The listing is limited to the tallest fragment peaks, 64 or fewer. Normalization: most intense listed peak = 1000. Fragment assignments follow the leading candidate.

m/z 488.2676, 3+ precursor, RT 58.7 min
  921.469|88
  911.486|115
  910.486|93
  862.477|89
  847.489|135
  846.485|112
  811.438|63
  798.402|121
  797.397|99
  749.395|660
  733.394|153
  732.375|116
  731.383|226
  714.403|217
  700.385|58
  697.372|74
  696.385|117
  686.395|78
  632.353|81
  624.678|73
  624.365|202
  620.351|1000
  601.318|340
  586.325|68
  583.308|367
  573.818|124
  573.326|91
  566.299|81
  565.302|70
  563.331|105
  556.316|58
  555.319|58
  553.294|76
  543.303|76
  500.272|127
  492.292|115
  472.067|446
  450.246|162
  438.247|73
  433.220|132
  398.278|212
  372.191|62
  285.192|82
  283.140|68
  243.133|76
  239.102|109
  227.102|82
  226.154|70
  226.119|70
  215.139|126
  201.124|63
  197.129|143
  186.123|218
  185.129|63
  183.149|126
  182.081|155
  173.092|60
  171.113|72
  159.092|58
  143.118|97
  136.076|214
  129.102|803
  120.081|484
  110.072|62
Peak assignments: Imm-F (120.081) | internal GI-28 (143.118) | internal GI (171.113) | internal LT-18 (197.129) | internal LT (215.139) | internal EL (243.133) | y3-17 (433.220) | y3 (450.246) | b4 (500.272) | y4 (563.331) | a5 (573.326) | b5-18 (583.308) | b5 (601.318) | y5 (620.351) | b6-17 (697.372) | b6 (714.403) | y6-18 (731.383) | y6 (749.395) | y7 (862.477)
Suggested sequence: KEELTLEGIRQF
Estimated probability: 0.99
Alternatives: nothing close
Chemical formula: C65H107N17O21; Calculated monoisotopic mass: 1461.7827 Da; Mass error: -1.2 ppm; Backbone bonds with an ion: 6 of 11; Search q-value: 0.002; Protein: Eukaryotic initiation factor 4A-I (EIF4A1, P60842); Protein positions: 238-249; Neutral mass: 1461.781 Da

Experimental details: Species in the dataset: Escherichia coli and Homo sapiens. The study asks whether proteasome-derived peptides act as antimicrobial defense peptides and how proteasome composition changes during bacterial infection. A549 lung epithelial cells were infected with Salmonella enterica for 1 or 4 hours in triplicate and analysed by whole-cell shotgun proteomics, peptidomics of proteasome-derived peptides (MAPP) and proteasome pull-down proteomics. Experimental condition: strain: A549; material: cells. Protease digestion: not performed. The measurements used Orbitrap Exploris 480 as the mass spectrometer and HCD for fragmentation.